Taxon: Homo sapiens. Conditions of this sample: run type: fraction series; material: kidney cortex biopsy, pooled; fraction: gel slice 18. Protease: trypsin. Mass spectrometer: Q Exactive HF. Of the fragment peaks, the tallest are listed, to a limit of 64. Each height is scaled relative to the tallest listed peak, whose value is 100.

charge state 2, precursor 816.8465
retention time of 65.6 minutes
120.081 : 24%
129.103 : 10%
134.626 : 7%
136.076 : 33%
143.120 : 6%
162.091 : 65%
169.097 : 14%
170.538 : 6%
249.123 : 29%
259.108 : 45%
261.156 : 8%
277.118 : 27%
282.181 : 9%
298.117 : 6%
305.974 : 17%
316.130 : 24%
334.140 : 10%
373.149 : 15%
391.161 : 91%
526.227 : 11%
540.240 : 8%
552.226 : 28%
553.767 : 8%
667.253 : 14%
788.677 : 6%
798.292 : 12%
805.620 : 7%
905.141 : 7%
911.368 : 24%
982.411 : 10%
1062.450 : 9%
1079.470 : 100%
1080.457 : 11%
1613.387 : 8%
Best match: [Acetyl]-FSGGYPALMDC[Carbamidomethyl]MNK (confidence 0.90)
Mods: acetylation on the N-terminus and carbamidomethylation on C11
Monoisotopic mass: 1631.6782 Da
Mass error: +0.1 ppm
Share of listed intensity explained: 86%
Protein match: Protein NipSnap homolog 1 (NIPSNAP1, Q9BPW8)
Location: 128-141
Organism: Homo sapiens
Order taken from the database: F1-S2, C11-M12, N13-K14
Ions assigned:
  1079.470 y9
  391.161 b4
  162.091 a1
  259.108 b2-H2O
  136.076 immonium Y
  249.123 a2
  552.226 y4
  277.118 b2
  316.130 b3-H2O
  120.081 immonium F
  911.368 y7
  373.149 b4-H2O
  169.097 int. PA
  667.253 y5
  798.292 y6
  129.103 y1-H2O
  334.140 b3
  982.411 y8
  282.181 int. PAL
  1062.450 y9-NH3
  540.240 y9²⁺
  261.156 y2